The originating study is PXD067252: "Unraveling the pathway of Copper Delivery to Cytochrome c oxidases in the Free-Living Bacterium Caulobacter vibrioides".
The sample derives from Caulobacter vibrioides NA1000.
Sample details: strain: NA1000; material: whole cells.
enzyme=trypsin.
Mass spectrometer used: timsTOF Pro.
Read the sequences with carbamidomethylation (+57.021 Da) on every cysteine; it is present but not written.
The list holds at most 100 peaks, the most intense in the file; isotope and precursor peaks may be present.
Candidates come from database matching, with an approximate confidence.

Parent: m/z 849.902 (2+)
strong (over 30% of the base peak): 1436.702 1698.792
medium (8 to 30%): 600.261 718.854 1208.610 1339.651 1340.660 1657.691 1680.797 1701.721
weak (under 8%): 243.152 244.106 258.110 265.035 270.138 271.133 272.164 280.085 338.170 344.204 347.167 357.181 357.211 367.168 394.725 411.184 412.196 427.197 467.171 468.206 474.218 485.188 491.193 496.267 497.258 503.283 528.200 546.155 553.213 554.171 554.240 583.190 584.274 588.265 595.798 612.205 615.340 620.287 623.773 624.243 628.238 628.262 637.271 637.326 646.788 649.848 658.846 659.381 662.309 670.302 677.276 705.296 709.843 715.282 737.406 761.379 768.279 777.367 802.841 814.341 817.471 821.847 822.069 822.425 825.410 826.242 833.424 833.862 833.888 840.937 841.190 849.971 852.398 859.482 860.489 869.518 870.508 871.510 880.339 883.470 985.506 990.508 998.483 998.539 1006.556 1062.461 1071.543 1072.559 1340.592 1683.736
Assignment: FDPMHSTFVYDAIR [very strong, 99%]
PTMs: none | Elemental formula: C78H111N19O22S | Calculated mass: 1697.7872 Da | Explained intensity: 53% | Bond coverage: 7 of 13 | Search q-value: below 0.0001 | From protein: DUF2272 domain-containing protein (CCNA_02831, A0A0H3CA37) | Position in protein: 72-85 | Taxon: Caulobacter vibrioides | Observed mass: 1697.789 Da
Peak identities: b4+ at 491.193; internal PMHST at 554.240; y10-H2O++ at 595.798; a5+ at 600.261; b5+ at 628.262; y5+ at 637.326; y12-H2O++ at 709.843; b6+ at 715.282; y12++ at 718.854; y7+ at 883.470; b9+ at 1062.461; y9+ at 1071.543; y10+ at 1208.610; y11+ at 1339.651; y11+ M+1 at 1340.660; y12+ at 1436.702; p+ at 1698.792